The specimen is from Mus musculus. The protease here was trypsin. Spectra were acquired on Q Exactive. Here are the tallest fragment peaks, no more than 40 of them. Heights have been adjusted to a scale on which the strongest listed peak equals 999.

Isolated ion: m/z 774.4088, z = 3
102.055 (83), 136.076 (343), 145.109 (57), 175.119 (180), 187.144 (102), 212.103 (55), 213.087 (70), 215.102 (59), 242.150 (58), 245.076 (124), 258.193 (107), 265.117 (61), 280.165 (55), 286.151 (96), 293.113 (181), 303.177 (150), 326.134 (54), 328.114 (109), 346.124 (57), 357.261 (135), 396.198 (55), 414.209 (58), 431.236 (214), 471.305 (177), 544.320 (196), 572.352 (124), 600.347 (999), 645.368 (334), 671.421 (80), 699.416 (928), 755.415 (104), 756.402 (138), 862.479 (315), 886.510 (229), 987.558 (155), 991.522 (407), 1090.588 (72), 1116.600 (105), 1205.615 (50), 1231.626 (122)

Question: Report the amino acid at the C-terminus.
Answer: Arginine, written R.

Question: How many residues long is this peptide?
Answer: It contains 18 residues.

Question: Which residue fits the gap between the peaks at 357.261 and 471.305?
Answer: The gap equals 114.044 and corresponds to asparagine (N), which has a residue mass of 114.043.

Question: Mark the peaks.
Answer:
102.055,imm(E)
136.076,imm(Y)
145.109,cleaved tag
175.119,y(1)
215.102,internal VD
242.150,internal IQ
245.076,internal DE
258.193,b(1)
265.117,internal YE-CO
286.151,y(2)-NH3
293.113,internal YE
303.177,y(2)
328.114,internal DET-H2O
346.124,internal DET
357.261,b(2)
414.209,y(3)-NH3
431.236,y(3)
471.305,b(3)
544.320,y(4)
572.352,a(4)
600.347,b(4)
645.368,y(5)
671.421,a(5)
699.416,b(5)
755.415,y(6)-H2O
756.402,y(6)-NH3
862.479,b(6)
886.510,y(7)
987.558,y(8)
991.522,b(7)
1090.588,b(8)
1116.600,y(9)
1205.615,b(9)
1231.626,y(10)

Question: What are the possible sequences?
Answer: (itraq4)-LVNEVYEVDETIQTLQQR
Estimated probability: 99%

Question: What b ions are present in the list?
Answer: b1, b2, b3, b4, b5, b6, b7, b8 and b9.

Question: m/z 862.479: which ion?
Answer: m/z 862.479 is identified as b(6), representing the first 6 residues (LVNEVY), charge 1+.

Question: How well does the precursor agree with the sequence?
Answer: The calculated value is m/z 774.4084, and the resulting error is +0.6 ppm.

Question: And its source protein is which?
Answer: Tektin-3 (Tekt3, Q6X6Z7), residues 420 to 437.